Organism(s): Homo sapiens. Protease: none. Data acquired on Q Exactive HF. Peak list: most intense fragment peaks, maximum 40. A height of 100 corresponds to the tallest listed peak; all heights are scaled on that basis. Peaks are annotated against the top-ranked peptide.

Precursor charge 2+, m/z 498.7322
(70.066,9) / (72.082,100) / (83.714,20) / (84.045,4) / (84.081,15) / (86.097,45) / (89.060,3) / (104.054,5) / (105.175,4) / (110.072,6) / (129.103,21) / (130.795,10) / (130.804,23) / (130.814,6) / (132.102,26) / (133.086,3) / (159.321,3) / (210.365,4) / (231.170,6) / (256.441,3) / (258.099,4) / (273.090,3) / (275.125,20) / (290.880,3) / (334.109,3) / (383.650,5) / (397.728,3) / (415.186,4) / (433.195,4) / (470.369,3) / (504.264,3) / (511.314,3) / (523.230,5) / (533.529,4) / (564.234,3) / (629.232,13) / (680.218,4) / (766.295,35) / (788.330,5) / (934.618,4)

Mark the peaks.
132.102 [y1], 231.170 [y2], 275.125 [b2], 433.195 [b4], 564.234 [b5], 766.295 [b7], 383.650 [b7++], 415.186 [b4-H2O], 334.109 [internal MSD], 72.082 [imm(V)], 86.097 [imm(L/I)], 104.054 [imm(M)], 110.072 [imm(H)]

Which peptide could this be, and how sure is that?
HHGTMSDVL
Estimated probability: 0.99

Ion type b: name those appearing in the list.
b2, b4, b5 and b7.